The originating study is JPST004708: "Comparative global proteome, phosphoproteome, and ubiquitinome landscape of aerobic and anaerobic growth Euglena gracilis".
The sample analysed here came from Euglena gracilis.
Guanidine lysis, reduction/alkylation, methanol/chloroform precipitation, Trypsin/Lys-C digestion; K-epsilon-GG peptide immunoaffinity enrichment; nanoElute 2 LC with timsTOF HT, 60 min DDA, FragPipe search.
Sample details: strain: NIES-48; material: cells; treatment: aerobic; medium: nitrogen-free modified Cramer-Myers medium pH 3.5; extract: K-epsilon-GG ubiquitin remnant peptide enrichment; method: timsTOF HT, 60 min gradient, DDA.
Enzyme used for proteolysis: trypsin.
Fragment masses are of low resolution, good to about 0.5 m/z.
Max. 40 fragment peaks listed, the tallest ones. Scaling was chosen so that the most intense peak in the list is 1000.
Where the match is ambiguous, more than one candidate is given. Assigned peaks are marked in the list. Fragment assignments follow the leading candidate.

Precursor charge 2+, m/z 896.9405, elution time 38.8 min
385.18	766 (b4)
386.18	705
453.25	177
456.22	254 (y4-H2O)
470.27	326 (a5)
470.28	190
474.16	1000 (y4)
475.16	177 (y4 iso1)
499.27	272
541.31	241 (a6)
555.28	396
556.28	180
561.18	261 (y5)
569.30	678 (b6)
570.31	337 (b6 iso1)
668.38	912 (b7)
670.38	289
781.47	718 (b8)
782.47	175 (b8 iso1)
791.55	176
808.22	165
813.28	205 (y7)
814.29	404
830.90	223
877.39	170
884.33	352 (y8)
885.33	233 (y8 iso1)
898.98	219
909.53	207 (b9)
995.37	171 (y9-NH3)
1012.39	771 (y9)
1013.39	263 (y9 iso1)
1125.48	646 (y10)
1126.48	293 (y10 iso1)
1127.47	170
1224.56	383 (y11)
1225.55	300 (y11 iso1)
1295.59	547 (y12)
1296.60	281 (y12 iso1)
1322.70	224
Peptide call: IAEALAVLQAHDSPDQD, 0.99
Mods: none | Molecular formula: C76H121N21O29 | Monoisotopic mass: 1791.8639 Da | Intensity explained: 73% | Cleavages seen: 9 of 16